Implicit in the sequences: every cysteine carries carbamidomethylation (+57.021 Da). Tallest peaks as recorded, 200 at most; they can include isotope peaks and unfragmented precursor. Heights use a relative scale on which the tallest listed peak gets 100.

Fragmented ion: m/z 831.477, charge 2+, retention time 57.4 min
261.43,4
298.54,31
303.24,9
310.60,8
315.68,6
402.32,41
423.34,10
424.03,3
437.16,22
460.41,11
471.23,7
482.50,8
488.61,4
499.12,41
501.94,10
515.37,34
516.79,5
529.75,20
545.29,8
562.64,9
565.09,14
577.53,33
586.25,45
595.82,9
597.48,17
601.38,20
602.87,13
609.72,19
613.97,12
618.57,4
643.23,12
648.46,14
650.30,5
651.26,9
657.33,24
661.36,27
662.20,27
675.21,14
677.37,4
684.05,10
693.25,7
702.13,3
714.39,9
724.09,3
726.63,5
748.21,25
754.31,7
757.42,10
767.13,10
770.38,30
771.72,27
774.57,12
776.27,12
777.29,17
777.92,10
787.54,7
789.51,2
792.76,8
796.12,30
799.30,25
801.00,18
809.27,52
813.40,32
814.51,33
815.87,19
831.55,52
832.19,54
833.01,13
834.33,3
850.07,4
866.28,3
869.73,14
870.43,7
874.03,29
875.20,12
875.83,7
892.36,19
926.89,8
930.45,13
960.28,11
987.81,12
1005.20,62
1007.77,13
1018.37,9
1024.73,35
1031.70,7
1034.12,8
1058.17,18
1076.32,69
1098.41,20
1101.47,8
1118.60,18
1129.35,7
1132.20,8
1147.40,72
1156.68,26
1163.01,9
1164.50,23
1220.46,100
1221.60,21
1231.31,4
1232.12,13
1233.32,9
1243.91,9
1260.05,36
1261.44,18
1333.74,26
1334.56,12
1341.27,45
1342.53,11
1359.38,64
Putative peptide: GASILGM(+15.99)FVLAALVQR
Assignment confidence: very strong
Also possible: none close
PTMs: oxidation on M7 | Elemental formula: C75H128N20O20S | Bond coverage: 10 of 15 | Protein: PTS system IID component (Man family) (C8U37_10883, A0A2T5IL09) | Position in protein: 189-204 | Organism: Trichococcus patagoniensis | Stretches of unproven order: G1-S3, M7-V9, Q15-R16
Matched peaks: 303.24 = y2; 402.32 = y3; 424.03 = b5-H2O; 471.23 = a6; 499.12 = b6; 515.37 = y4; 586.25 = y5; 657.33 = y6; 724.09 = y13(2+); 770.38 = y7; 892.36 = b9; 1005.20 = b10; 1076.32 = b11; 1129.35 = b12-H2O; 1147.40 = b12; 1220.46 = y11; 1221.60 = y11 iso1; 1333.74 = y12; 1334.56 = y12 iso1; 1359.38 = b14

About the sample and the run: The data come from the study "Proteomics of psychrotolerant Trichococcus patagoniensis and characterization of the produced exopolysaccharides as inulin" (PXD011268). The specimen is from Trichococcus patagoniensis. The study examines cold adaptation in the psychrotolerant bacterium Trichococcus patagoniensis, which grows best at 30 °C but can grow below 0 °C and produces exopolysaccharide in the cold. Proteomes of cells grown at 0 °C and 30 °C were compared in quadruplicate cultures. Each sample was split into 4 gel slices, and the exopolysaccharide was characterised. Conditions of this sample: strain: DSM 18806T; material: cells; treatment: growth at 30 °C; extract: French press lysate, in-gel tryptic digest; fraction: gel slice c. Enzymatic digestion was performed using trypsin. The spectra come from LTQ Orbitrap, and fragmentation was by CID. The fragment scans are low resolution (about ±0.5 m/z).